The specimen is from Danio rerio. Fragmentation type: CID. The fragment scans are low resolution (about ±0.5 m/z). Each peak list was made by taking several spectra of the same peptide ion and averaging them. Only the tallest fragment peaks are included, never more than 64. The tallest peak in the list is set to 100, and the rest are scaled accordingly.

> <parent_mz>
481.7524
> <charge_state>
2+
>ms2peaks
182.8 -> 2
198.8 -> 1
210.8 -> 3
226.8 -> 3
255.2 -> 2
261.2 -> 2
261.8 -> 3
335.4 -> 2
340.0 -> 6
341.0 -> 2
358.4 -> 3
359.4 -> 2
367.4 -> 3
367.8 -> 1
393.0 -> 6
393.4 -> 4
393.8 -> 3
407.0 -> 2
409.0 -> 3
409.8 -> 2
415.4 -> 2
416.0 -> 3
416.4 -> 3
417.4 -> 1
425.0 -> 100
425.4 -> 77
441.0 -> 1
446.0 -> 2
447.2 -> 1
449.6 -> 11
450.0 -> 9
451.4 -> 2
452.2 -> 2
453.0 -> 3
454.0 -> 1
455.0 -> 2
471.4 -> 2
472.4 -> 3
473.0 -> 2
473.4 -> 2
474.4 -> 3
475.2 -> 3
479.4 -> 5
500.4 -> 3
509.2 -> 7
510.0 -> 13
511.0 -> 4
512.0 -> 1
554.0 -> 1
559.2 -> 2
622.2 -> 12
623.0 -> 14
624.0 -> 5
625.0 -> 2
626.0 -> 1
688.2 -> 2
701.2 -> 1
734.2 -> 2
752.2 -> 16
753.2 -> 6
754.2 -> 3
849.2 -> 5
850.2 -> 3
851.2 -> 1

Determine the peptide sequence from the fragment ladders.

The neutral mass is 961.490 Da for the 2+ precursor at m/z 481.7524.

With water plus a proton (19.018) as the starting point, the y ladder from the C-terminus reads:
y 409.0: +390.0 = an unresolved gap
y 510.0: +101.0 = T
y 623.0: +113.0 = L/I
y 752.2: +129.2 = E
y 849.2: +97.0 = P
Mass difference, last y ion to MH+: 113.3 = L/I

b series from the N-terminal end, starting value H+ (1.007):
b 340.0: +339.0 = an unresolved gap
b 453.0: +113.0 = L/I

Partial sequence: LPELT[390.0 Da]. I and L are not distinguished.

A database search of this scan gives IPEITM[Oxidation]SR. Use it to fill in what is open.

- M[Oxidation]SR: calculated 390.169, observed 390.0
Total: 961.490 Da calculated, 961.490 Da from the precursor.

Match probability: 0.99
Identified fragments:
y7^2 425.0
y6 752.2
y5 623.0
y4 510.0
b3 340.0
y6 isotope 753.2
y5 isotope 624.0
y7 849.2
y4 isotope 511.0
b4 453.0
y3 409.0
y7 isotope 850.2